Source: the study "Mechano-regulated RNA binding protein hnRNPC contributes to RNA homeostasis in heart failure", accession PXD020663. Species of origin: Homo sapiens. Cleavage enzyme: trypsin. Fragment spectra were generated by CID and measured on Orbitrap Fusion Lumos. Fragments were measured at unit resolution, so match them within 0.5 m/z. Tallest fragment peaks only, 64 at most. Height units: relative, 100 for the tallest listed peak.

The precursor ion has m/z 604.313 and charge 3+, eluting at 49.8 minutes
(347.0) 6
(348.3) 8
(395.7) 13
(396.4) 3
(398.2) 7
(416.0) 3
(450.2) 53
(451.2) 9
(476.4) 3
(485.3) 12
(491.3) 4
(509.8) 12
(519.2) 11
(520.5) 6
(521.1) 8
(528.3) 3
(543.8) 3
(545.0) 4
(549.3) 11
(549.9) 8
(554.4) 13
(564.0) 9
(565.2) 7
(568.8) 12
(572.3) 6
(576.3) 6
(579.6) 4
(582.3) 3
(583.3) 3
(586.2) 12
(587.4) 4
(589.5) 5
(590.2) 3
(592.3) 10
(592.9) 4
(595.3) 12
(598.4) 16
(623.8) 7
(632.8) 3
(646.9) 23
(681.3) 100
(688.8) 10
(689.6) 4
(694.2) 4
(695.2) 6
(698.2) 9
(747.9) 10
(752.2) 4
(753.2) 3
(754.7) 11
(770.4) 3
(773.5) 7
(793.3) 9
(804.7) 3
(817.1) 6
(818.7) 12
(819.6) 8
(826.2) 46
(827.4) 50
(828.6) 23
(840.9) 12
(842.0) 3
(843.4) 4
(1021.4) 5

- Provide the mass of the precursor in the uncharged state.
  With 1.00728 as the proton mass, (m/z − 1.00728) × 3 = 1809.917 Da.

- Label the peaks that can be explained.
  {"450.2": "y3 +FQR", "694.2": "y5 +ED", "793.3": "y6 +V", "1021.4": "y8 +VE", "568.8": "y9++ +D", "646.9": "y10++ +R", "519.2": "b2 +(tmtpro)-VD", "395.7": "b4++ +RD", "509.8": "b6++ +VE", "623.8": "b8++ +VE", "681.3": "b9++ +D", "754.7": "b10++ +F", "818.7": "b11++ +Q", "491.3": "a2", "598.4": "p-H2O+++", "451.2": "y3 isotope"}

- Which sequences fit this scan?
  (tmtpro)-VDRDVEVEDFQR
Certainty: high, 99%

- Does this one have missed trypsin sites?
  1 skipped, after R3.

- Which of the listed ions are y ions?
  y3, y5, y6, y8, y9 and y10.

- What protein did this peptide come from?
  Laminin subunit alpha-4 (LAMA4, Q16363), residues 1379 to 1390.

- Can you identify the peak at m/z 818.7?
  For m/z 818.7, the assignment is b11++: the first 11 residues (VDRDVEVEDFQ), charge 2+.